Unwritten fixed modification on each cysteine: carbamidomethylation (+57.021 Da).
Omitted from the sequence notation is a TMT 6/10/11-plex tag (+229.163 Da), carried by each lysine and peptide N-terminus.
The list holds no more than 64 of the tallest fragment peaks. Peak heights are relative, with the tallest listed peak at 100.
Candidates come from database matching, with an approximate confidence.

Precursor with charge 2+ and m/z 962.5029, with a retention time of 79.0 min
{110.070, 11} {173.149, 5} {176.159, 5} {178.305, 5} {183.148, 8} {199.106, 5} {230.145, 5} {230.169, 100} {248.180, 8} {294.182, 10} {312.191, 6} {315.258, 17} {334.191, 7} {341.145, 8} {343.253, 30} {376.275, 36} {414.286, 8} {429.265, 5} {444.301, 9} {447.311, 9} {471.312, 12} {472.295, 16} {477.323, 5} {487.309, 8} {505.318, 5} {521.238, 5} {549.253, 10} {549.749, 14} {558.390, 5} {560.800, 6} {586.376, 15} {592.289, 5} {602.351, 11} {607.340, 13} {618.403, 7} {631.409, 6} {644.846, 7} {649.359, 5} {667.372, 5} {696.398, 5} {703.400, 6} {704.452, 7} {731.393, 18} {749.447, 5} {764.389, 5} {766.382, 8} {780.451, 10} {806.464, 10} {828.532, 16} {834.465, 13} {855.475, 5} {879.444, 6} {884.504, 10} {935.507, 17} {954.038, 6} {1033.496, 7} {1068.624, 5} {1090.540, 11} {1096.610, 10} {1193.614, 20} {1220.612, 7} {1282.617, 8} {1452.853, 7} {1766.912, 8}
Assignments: 376.28 y1 | 447.31 y2 | 607.34 y3 | 834.47 y5 | 1193.61 y8 | 343.25 b1 | 414.29 b2 | 471.31 b3 | 602.35 b4 | 731.39 b5 | 1090.54 b8 | 703.40 y4-NH3 | 315.26 a1 | 230.17 tag ion
Assignment: IAGMEPFDNLCAK (near certain, 99%)
Calculated mass: 1923.0000 Da | Error: -4.5 ppm | Bonds covered: 9 of 12 | Observed mass: 1922.991 Da | Order not fixed by the main ion series: P6-D8, N9-L10

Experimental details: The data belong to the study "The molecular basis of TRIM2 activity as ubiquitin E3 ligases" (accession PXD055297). The study's record names Homo sapiens and Mus musculus. Experimental condition: method: TMT isobaric labelling, high pH reversed-phase fractionation, nanoLC-MS/MS DDA; fraction: fraction 3. The protein sample was treated with trypsin for digestion. Fragmentation: HCD.